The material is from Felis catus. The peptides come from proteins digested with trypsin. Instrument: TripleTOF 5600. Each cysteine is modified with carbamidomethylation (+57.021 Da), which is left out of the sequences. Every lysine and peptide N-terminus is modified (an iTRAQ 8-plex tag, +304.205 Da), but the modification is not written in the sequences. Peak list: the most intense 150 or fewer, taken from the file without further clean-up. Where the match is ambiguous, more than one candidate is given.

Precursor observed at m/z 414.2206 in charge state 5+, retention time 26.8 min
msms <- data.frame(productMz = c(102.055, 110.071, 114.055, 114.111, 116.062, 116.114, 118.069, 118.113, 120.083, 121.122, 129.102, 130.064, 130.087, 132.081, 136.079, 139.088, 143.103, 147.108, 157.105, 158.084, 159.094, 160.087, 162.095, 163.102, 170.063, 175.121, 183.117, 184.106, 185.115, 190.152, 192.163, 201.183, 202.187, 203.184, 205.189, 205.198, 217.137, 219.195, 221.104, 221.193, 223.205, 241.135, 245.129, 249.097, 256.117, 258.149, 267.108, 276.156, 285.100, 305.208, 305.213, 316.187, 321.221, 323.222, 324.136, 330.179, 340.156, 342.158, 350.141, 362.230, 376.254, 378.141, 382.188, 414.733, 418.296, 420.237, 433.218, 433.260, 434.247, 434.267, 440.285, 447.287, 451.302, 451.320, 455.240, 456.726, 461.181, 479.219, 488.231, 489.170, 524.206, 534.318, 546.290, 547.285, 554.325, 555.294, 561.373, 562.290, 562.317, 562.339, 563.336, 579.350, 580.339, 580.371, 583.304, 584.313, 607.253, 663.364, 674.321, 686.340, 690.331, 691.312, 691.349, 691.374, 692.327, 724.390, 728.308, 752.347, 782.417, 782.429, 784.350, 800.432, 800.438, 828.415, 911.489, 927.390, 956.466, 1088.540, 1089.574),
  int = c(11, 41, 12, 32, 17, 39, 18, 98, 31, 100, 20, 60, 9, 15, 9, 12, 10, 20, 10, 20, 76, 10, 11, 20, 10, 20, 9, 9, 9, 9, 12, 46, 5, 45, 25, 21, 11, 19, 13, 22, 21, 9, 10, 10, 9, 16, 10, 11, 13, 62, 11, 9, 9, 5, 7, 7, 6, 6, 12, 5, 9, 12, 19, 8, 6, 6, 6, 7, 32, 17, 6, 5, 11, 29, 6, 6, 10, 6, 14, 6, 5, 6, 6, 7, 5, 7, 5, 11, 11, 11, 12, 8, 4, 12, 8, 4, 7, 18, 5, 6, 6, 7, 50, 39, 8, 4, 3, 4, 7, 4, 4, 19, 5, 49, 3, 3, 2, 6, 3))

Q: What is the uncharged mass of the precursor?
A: Neutral mass: 2066.067 Da; formula: (m/z − 1.00728) × 5.

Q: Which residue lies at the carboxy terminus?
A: Lysine (K).

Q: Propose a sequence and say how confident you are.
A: EQEHM[+15.9949]INWVEK
Match confidence: secure
Other candidates: none close

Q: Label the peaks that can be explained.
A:
| m/z | ion |
|---|---|
| 121.122 | reporter ion |
| 118.113 | reporter ion |
| 159.094 | immonium W |
| 828.415 | b4 |
| 110.071 | immonium H |
| 116.114 | reporter ion |
| 114.111 | reporter ion |
| 451.320 | y1 |
| 663.364 | a3 |
| 488.231 | b5^2+ |
| 563.336 | y2-NH3 |
| 102.055 | immonium E |
| 305.213 | tag ion |
| 562.317 | b2 |
| 433.260 | y4^2+ |
| 1088.540 | b6 |
| 534.318 | a2 |

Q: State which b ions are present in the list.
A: b2, b4, b5 and b6.

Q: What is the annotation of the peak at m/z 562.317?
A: You are looking at b2 at m/z 562.317, which corresponds to the first 2 residues (EQ), charge 1+.

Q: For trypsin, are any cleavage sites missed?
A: Zero missed sites.